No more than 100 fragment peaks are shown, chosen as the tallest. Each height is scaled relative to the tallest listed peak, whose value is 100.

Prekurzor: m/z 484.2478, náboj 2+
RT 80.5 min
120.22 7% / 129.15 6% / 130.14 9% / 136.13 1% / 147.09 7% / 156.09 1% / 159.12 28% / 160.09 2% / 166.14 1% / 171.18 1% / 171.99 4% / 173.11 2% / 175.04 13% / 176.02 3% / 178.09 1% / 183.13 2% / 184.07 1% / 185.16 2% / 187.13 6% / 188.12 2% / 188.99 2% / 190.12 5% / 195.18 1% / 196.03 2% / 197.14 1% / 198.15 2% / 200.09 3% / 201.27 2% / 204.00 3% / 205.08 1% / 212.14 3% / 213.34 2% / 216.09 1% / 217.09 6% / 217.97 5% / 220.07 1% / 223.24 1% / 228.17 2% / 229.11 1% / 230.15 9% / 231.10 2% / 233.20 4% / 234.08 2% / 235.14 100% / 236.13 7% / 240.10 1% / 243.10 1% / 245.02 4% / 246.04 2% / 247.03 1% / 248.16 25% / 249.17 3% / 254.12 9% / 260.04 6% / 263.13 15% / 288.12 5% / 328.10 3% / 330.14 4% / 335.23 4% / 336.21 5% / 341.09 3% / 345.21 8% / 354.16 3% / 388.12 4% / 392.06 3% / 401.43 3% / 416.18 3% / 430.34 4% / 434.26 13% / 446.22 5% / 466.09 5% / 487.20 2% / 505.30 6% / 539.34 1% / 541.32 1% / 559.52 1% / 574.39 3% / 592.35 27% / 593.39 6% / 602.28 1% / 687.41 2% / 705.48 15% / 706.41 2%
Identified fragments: [(147.09, "y1"), (248.16, "y2"), (434.26, "y3"), (505.30, "y4"), (592.35, "y5"), (705.48, "y6"), (263.13, "b2"), (129.15, "y1-H2O"), (130.14, "y1-NH3"), (230.15, "y2-H2O"), (574.39, "y5-H2O"), (245.02, "b2-H2O"), (235.14, "a2"), (120.22, "immonium F"), (159.12, "immonium W"), (593.39, "y5 M+1"), (706.41, "y6 M+1")]
Leading candidate: DFISAWTK
Confidence in the match: 99%
Modified residues: none
Monoisotopic mass: 966.4811 Da
Intensity explained: 59%
Precursor neutral mass: 966.481 Da
Order not shown by the fragments: D1-F2

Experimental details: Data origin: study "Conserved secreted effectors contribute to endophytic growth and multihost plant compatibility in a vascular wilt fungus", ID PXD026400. Sample organism: Fusarium oxysporum f. sp. lycopersici 4287. The sample: strain: 4287; extract: secreted proteins, 3 kDa cutoff concentrate, in-gel trypsin digest. enzyme=trypsin. The data come from LTQ Orbitrap Elite. The fragment scans are low resolution (about ±0.5 m/z).